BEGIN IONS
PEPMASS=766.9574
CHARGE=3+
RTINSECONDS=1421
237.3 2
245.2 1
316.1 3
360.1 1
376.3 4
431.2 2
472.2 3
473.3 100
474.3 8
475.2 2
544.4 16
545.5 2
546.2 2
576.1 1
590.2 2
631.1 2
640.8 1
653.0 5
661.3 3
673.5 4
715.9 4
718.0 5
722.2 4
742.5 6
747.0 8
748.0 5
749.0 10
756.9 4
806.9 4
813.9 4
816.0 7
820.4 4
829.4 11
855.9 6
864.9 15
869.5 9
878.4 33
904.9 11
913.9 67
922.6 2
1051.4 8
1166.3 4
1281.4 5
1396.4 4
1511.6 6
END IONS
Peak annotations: 376.3 y1+; 544.4 y3+; 673.5 y4+; 747.0 y11++; 1051.4 b6+; 1166.3 b7+; 1281.4 b8+; 1396.4 b9+; 1511.6 b10+; 813.9 b11++; 878.4 b12++; 922.6 y14-H3PO4++; 829.4 b12-H3PO4++; 869.5 b12-H2O++; 473.3 y2+ or b2+; 864.9 b13-H3PO4++ or y13-H3PO4++; 904.9 b13-H2O++ or y13-H2O++; 913.9 y13++ or b13++; 545.5 y3+ isotope
Hits:
  (+229.16)-QDS(+79.97)S(+79.97)DEDDDDDEAPK(+229.16): 99%
Formula: C79[13C]8H135N19[15N]2O47P2; Theoretical neutral mass: 2297.8504 Da; Matched intensity: 77%; Species: Homo sapiens; Measured neutral mass: 2297.850 Da; Order taken from the database: Q1-S4, D5-E6, A13-P14

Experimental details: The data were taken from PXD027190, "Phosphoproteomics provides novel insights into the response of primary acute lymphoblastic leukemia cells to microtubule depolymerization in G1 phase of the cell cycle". Sample source (organism): Homo sapiens. Sample details: strain: ALL-5 primary acute lymphoblastic leukemia cells; material: cells (G1 phase, elutriated); health: acute lymphoblastic leukemia; medium: Iscove's Modified Dulbecco's Medium with supplements; extract: phosphopeptide enriched (TiO2 and Fe-NTA). Digestion was done with trypsin. MS instrument: Orbitrap Fusion Lumos. Expect fragment mass errors of up to 0.5 m/z.